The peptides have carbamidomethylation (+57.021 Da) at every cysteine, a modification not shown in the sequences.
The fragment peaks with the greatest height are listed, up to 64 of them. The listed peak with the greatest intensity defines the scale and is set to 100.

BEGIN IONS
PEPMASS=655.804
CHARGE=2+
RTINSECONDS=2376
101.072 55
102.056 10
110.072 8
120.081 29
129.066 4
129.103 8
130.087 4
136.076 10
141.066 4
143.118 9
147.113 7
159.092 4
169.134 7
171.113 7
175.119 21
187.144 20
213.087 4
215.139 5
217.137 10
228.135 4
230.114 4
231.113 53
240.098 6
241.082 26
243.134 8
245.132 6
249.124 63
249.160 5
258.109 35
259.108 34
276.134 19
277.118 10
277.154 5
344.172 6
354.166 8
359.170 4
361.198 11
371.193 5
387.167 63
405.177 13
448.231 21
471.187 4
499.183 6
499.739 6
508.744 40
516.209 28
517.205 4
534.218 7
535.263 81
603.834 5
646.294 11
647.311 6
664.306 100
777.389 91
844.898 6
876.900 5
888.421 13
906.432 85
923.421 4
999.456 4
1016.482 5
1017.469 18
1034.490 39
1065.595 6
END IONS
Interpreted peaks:
664.306,y5
777.389,y6
906.432,y7
535.263,y4
249.124,a2
387.167,b3-H2O
101.072,Q immonium
508.744,y8-H2O^2+
1034.490,y8
258.109,internal QE
259.108,b2-H2O
120.081,F immonium
516.209,b4-H2O
448.231,y3
175.119,y1
276.134,internal FQ
1017.469,y8-NH3
888.421,y7-H2O
405.177,b3
646.294,y5-H2O
361.198,y2
102.056,a1
277.118,b2
243.134,internal EL
534.218,b4
240.098,internal QE-H2O
344.172,y2-NH3
1016.482,y8-H2O
371.193,internal QEL
215.139,internal EL-CO
230.114,internal QE-CO
517.205,b4-H2O isotope
159.092,W immonium
Shortlist: {"EFQELESSWR": "high"}
Modifications: none; Theoretical neutral mass: 1309.5939 Da; Matched intensity: 78%; Backbone bonds with an ion: 8 of 9; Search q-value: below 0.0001; From protein: Photorhabdus luminescens subsp. laumondii TTO1 complete genome segment 2/17 (plu0371, Q7N9G5); Species: Photorhabdus laumondii

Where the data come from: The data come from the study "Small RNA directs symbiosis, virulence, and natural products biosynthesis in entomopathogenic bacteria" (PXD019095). The sample was taken from Photorhabdus laumondii. The digestion used trypsin. MS/MS acquired on Q Exactive.